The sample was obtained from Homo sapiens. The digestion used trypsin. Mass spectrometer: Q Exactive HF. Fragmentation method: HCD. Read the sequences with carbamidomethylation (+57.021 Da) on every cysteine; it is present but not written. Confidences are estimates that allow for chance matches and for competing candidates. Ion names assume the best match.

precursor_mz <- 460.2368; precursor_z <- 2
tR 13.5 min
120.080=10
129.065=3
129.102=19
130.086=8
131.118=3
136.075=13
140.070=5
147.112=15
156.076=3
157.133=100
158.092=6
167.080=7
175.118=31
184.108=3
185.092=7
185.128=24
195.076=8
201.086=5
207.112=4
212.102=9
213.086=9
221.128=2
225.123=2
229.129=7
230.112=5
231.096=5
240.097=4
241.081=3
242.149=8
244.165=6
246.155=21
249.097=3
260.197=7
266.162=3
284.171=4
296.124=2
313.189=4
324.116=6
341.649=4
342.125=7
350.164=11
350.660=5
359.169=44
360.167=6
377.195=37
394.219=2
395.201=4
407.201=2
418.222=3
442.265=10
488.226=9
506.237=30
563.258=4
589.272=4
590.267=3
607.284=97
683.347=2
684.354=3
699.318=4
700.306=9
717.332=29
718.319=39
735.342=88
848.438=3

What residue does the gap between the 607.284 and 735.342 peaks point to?
Gap of 128.058 observed, consistent with residue mass 128.059 for glutamine (Q).

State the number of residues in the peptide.
Number of residues: 8.

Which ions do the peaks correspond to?
m/z 175.12: y(1) +R
m/z 246.16: y(2) +A
m/z 377.20: y(3) +M
m/z 506.24: y(4) +E
m/z 607.28: y(5) +T
m/z 735.34: y(6) +Q
m/z 185.13: b(2) +AL
m/z 313.19: b(3) +Q
m/z 158.09: y(1)-NH3
m/z 229.13: y(2)-NH3
m/z 360.17: y(3)-NH3
m/z 488.23: y(4)-H2O
m/z 589.27: y(5)-H2O
m/z 717.33: y(6)-H2O
m/z 718.32: y(6)-NH3
m/z 359.17: y(6)-H2O++
m/z 157.13: a(2)
m/z 212.10: internal-QT-H2O
m/z 213.09: internal-TE-H2O
m/z 230.11: internal-QT
m/z 231.10: internal-TE
m/z 242.15: internal-LQ

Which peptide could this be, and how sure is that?
1. ALQTEMAR	0.99

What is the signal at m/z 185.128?
The identity of the m/z 185.128 peak is b(2): the first 2 residues (AL), charge 1+.

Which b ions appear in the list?
b2 and b3.

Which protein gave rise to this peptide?
Mannose-binding protein C (MBL2, P11226), residues 114 to 121.

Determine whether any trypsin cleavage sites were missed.
No, none.